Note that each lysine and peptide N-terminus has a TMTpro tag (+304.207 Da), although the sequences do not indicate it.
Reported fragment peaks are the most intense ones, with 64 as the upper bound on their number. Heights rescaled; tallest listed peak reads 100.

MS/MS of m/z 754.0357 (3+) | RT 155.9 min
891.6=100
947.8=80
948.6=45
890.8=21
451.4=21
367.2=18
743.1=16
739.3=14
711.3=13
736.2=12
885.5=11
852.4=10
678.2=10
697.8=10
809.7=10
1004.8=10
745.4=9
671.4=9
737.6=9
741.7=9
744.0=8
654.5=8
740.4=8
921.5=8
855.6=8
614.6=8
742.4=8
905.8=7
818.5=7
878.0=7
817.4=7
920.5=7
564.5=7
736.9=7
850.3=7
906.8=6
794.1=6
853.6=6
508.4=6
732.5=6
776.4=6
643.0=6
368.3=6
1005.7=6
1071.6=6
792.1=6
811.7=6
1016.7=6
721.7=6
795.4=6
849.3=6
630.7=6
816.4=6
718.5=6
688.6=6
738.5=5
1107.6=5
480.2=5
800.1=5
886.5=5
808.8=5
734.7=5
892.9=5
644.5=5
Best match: VFSDVMEDLYNYINPH, strong, 85%
Modifications: only the fixed ones; Formula: C97[13C]7H151N21[15N]2O31S; Bond coverage: 5 of 15; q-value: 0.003; Source protein: Ribonucleoside-diphosphate reductase large subunit (RRM1, P23921); Precursor neutral mass: 2259.085 Da; Specificity: one end was not made by the enzyme
Peaks accounted for: {"y_3": 367.2, "y_4": 480.2, "b_5": 852.4, "b_11++": 809.7, "b_12++": 890.8, "b_13++": 947.8, "b_14++": 1004.8, "y_6-H2O": 739.3, "y_12-H2O++": 745.4, "y_3 isotope": 368.3, "y_6-H2O isotope": 740.4, "b_5 isotope": 853.6}

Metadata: The sample was obtained from Homo sapiens. Experimental condition: strain: HEK293T; material: cultured cells; extract: AHA-labelled newly synthesized proteins, streptavidin enrichment. Protease for the digest: trypsin. Instrument: Orbitrap Fusion Lumos (fragmentation by CID). Fragment m/z values are accurate only to about 0.5.